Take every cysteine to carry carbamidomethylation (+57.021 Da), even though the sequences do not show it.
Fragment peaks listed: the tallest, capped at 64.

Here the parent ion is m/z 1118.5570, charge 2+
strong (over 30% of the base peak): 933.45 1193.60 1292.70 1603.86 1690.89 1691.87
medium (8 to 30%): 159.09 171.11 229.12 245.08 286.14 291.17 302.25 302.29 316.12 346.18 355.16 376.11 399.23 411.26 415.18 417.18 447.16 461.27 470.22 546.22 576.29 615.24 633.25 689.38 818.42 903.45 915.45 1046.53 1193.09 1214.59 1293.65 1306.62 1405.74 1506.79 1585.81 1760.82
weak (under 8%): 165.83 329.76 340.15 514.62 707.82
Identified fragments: 291.17 y3, 461.27 y5, 576.29 y6, 689.38 y7, 818.42 y8, 933.45 y9, 1046.53 y10, 1193.60 y11, 1292.70 y12, 1405.74 y13, 1506.79 y14, 1603.86 y15, 1690.89 y16, 171.11 b2, 286.14 b3, 415.18 b4, 546.22 b5, 633.25 b6, 915.45 y9-H2O, 615.24 b6-H2O, 229.12 internal ID, 245.08 internal DE, 316.12 internal ADE, 376.11 internal DEM, 399.23 internal SPTL, 411.26 internal PTLV, 417.18 internal MSPT, 447.16 internal ADEM
Best match: VADEMSPTLVFIDEIDAVGSK 99%
PTMs: none; Chemical formula: C98H158N22O35S; Precursor error: +0.6 ppm; Explained intensity: 74%; Cleavages seen: 16 of 20; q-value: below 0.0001; Taxon: Ectocarpus siliculosus; Neutral mass: 2235.099 Da; Order not shown by the fragments: V1-A2, A17-V18, G19-K21

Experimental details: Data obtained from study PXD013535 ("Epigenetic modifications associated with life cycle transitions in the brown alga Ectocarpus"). The sample derives from Ectocarpus siliculosus. Recorded for this sample: strain: Ec32; material: histones from isolated nuclei; extract: acid-extracted histones, SDS-PAGE gel band, protease digest. Cleavage enzyme: trypsin. Acquisition: HCD on Q Exactive HF-X.